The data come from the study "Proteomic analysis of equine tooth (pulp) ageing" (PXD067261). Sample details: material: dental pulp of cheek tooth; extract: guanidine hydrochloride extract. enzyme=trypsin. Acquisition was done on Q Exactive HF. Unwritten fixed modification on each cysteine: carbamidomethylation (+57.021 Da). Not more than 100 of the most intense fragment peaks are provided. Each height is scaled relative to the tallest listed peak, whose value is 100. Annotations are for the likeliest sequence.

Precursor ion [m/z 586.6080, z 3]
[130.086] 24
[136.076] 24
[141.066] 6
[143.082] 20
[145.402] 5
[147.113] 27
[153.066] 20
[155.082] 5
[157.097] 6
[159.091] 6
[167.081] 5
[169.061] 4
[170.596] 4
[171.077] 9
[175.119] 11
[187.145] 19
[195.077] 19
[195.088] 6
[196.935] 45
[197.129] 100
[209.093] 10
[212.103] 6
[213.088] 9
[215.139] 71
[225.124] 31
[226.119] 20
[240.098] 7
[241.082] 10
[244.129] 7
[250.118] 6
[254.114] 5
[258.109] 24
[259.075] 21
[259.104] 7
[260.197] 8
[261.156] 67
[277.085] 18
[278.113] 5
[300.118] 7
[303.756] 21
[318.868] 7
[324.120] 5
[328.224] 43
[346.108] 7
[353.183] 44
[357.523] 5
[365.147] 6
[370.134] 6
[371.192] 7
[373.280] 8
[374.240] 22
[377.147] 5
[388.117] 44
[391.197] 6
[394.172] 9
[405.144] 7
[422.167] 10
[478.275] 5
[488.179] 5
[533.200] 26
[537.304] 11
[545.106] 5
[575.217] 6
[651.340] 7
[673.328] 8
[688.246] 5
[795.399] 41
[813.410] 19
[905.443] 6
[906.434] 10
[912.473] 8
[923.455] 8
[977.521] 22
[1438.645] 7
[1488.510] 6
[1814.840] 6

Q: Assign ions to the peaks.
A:
130.09	y1-NH3
136.08	immonium Y
147.11	y1
215.14	a2
225.12	b2-H2O
244.13	y2-NH3
259.10	internal GSN
261.16	y2
353.18	b3-H2O
365.15	internal SNY
371.19	b3
374.24	y3
391.20	internal NYI
405.14	internal QEM[Oxidation]
422.17	internal GSNY
537.30	y4
651.34	y5
795.40	y7
905.44	y8-H2O
906.43	y8-NH3
923.46	y8

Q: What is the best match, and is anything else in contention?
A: ELQEM[Oxidation]STQGSNYINK (prob. 0.98)

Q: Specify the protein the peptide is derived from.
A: Clusterin (CLU, Q29482), residues 29 to 43.

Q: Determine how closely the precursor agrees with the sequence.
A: theoretical_mz=586.6052; error=+4.8 ppm.